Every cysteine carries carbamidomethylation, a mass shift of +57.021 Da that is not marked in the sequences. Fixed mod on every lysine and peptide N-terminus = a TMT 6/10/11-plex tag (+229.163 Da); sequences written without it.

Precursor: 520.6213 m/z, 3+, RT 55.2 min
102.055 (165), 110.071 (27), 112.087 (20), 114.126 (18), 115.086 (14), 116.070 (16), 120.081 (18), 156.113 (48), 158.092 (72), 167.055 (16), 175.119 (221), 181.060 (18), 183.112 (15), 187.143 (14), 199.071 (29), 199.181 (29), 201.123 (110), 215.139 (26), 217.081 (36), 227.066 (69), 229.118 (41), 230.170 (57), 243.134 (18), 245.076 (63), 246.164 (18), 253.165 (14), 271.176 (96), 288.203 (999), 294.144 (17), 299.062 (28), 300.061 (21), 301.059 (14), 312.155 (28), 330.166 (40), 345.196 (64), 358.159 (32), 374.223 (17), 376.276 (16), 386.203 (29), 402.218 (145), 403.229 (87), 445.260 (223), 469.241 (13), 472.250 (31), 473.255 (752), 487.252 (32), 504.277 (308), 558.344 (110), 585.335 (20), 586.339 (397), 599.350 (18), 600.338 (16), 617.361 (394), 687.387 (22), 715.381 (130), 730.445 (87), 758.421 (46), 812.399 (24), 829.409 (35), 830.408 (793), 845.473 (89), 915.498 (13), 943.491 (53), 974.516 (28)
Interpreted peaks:
- 175.119: y(1)
- 288.203: y(2)
- 403.229: y(3)
- 504.277: y(4)
- 617.361: y(5)
- 730.445: y(6)
- 845.473: y(7)
- 974.516: y(8)
- 345.196: b(1)
- 402.218: b(2)
- 473.255: b(3)
- 586.339: b(4)
- 715.381: b(5)
- 830.408: b(6)
- 943.491: b(7)
- 158.092: y(1)-NH3
- 271.176: y(2)-NH3
- 386.203: y(3)-NH3
- 487.252: y(4)-NH3
- 599.350: y(5)-H2O
- 600.338: y(5)-NH3
- 812.399: b(6)-H2O
- 374.223: a(2)
- 445.260: a(3)
- 558.344: a(4)
- 687.387: a(5)
- 915.498: a(7)
- 187.143: IT-CO internal
- 199.071: TD-H2O internal
- 201.123: DI-CO internal
- 215.139: IT internal
- 217.081: TD internal
- 227.066: ED-H2O internal
- 229.118: DI internal
- 243.134: IE internal
- 245.076: ED internal
- 312.155: ITD-H2O internal
- 330.166: ITD internal
- 358.159: IED internal
- 102.055: E immonium
- 112.087: R-NH3 immonium
- 230.170: intact tag
Matches:
1. DGAIEDIITDLR (99%)
Modifications: only the fixed ones
Molecular formula: C64[13C]4H115N16[15N]O24
Calculated mass: 1558.8405 Da
Explained intensity: 92%
Bond coverage: 11 of 11
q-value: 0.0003
Measured neutral mass: 1558.842 Da
Residues whose order the peaks leave open: none

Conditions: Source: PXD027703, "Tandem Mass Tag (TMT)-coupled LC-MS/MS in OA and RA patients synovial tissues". The sample comes from Homo sapiens. The sample: run type: fraction series; material: synovial tissue; mixed groups: rheumatoid arthritis pools and osteoarthritis pools; extract: high pH reversed-phase peptide fraction. Digestion was done with trypsin. The instrument in this experiment was Q Exactive; ions were fragmented by HCD.